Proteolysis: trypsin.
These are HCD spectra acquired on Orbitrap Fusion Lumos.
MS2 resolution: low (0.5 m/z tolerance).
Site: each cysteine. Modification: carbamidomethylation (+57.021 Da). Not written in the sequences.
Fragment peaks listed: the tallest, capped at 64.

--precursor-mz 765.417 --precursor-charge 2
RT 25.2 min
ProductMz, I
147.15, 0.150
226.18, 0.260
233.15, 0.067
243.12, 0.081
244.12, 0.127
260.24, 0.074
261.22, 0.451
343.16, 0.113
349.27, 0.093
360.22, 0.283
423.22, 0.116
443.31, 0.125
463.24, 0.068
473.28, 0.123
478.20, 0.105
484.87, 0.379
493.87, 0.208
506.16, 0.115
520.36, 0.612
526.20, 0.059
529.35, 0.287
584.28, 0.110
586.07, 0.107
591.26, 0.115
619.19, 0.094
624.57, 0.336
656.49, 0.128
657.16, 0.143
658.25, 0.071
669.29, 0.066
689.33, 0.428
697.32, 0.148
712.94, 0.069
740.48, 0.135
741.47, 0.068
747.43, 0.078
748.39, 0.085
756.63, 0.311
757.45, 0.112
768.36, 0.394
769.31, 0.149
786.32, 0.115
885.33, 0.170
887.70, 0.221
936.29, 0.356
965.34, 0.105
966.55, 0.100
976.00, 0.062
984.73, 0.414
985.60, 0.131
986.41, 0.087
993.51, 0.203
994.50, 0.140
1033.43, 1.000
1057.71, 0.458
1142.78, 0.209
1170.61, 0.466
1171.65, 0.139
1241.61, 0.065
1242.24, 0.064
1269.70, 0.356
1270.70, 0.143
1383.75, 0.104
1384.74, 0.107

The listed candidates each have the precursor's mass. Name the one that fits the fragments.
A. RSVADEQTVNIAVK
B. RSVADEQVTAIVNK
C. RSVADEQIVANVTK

Answer: B

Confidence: 99%
Fragment annotation:
- 147.15: y1
- 261.22: y2
- 360.22: y3
- 473.28: y4
- 343.16: b3
- 529.35: b5
- 786.32: b7
- 885.33: b8
- 443.31: b8++
- 493.87: b9++
- 1057.71: b10
- 1170.61: b11
- 1269.70: b12
- 1383.75: b13
- 243.12: y2-H2O
- 226.18: b2-H2O
- 768.36: b7-H2O
- 1241.61: a12
- 244.12: b2 or y2-NH3
- 756.63: precursor-H2O++
- 769.31: b7-H2O isotope
- 1171.65: b11 isotope
- 1270.70: b12 isotope
- 1384.74: b13 isotope